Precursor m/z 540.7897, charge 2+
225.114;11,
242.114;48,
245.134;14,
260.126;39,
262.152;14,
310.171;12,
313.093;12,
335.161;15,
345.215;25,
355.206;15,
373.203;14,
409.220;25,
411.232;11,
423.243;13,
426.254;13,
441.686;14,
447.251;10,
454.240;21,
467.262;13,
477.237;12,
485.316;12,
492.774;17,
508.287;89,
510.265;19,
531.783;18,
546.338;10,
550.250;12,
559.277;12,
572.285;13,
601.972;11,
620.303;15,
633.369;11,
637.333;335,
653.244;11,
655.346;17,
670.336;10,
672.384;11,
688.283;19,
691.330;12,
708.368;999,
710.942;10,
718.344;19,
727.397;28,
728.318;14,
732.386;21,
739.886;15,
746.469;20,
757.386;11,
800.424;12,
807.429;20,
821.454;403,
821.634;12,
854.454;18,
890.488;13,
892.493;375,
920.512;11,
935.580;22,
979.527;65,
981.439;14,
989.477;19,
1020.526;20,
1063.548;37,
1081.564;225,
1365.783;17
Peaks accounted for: 242.114 (b(3)-H2O), 260.126 (b(3)), 262.152 (y(2)), 345.215 (a(4)), 373.203 (b(4)), 409.220 (y(3)), 411.232 (y(7)++), 508.287 (y(4)), 531.783 (parent-H2O++), 620.303 (y(5)-NH3), 637.333 (y(5)), 708.368 (y(6)), 821.454 (y(7)), 892.493 (y(8)), 979.527 (y(9))
Top candidate: TSAIAEVFSR (99%)
Formula: C47H77N13O16
Calculated mass: 1079.5611 Da
Explained intensity: 72%
Backbone bonds with an ion: 8 of 9
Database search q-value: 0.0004
Observed mass: 1079.565 Da
Cleavage: one end was not made by the enzyme
Order not fixed by the main ion series: S9-R10

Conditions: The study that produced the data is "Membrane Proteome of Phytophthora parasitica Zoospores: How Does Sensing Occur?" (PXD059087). Species: Phytophthora nicotianae. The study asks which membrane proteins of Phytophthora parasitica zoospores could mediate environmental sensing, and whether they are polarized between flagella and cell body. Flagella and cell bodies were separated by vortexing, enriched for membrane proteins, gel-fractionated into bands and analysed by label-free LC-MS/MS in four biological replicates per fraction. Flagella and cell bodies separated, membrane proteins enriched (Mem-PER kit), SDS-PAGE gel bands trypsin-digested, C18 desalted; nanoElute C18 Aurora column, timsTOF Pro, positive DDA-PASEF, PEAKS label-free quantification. Sample details: material: zoospore flagella membrane fraction; time: zoospore stage; medium: V8 liquid medium, then 2% water agar for 7 days, zoospores released in water; extract: membrane-enriched (Mem-PER), SDS-PAGE gel band in-gel tryptic digest. Enzyme: trypsin. Instrument | timsTOF Pro.